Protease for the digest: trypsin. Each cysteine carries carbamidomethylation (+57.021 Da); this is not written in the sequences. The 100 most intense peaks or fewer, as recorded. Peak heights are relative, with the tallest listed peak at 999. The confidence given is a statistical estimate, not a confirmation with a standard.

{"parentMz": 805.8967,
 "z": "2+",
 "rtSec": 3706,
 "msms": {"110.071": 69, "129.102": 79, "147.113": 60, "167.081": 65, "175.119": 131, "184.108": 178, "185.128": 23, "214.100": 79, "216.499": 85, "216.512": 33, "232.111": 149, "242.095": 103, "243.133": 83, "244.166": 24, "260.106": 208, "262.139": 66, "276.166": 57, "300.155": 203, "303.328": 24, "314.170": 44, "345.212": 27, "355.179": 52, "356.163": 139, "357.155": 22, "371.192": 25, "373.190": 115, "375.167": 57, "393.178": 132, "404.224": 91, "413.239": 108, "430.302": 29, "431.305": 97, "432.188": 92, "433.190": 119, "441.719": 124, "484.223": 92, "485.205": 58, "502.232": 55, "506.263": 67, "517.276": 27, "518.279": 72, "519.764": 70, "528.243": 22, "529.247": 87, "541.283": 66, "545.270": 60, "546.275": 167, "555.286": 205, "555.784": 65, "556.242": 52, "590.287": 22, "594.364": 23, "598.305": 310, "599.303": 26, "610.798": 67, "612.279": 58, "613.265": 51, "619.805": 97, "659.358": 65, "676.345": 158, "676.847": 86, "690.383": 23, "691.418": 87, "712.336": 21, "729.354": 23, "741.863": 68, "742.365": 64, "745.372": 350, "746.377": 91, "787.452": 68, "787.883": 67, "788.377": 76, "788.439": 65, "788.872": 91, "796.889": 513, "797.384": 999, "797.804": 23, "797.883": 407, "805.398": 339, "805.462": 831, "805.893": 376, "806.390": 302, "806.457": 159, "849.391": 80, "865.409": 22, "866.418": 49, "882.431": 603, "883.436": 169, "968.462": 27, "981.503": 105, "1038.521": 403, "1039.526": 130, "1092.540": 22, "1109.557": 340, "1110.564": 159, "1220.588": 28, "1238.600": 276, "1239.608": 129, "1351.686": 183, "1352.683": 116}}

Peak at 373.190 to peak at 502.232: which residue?
The match is glutamate (E): gap 129.042, residue mass 129.043.

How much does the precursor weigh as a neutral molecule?
The neutral mass is 1609.779 Da, from (m/z − 1.00728) × 2.

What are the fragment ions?
imm H = 110.071; y1 = 175.119; a2 = 232.111; b2-H2O = 242.095; int LE = 243.133; b2 = 260.106; y2 = 276.166; int LEA = 314.170; b3-H2O = 355.179; b3-NH3 = 356.163; int LEAG = 371.192; b3 = 373.190; y3 = 404.224; y7^2 = 441.719; b4-H2O = 484.223; b4-NH3 = 485.205; b4 = 502.232; y9^2 = 519.764; y4 = 541.283; y10-H2O^2 = 546.275; y10^2 = 555.286; y10^2 iso1 = 555.784; b5-NH3 = 556.242; y5 = 598.305; y5 iso1 = 599.303; y11-H2O^2 = 610.798; b6-H2O = 612.279; b6-NH3 = 613.265; y11^2 = 619.805; y12^2 = 676.345; y12^2 iso1 = 676.847; b7-NH3 = 712.336; b7 = 729.354; y13^2 = 741.863; y13^2 iso1 = 742.365; y6 = 745.372; y6 iso1 = 746.377; prec-H2O^2 = 796.889; prec-NH3^2 = 797.384; prec-NH3^2 iso1 = 797.883; prec^2 = 805.893; prec^2 iso1 = 806.390; b8-NH3 = 849.391; y7-NH3 = 865.409; b8 = 866.418; y7 = 882.431; y7 iso1 = 883.436; y8 = 981.503; y9 = 1038.521; y9 iso1 = 1039.526; y10-NH3 = 1092.540; y10 = 1109.557; y10 iso1 = 1110.564; y11-H2O = 1220.588; y11 = 1238.600; y11 iso1 = 1239.608; y12 = 1351.686; y12 iso1 = 1352.683

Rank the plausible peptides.
  QMLEAGVHFGHQTR 99%

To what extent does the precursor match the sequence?
Expected m/z 805.8964; deviation +0.3 ppm.

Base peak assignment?
mz=797.384; ion=prec-NH3^2; description=the whole peptide after loss of ammonia

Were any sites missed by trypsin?
No missed cleavages.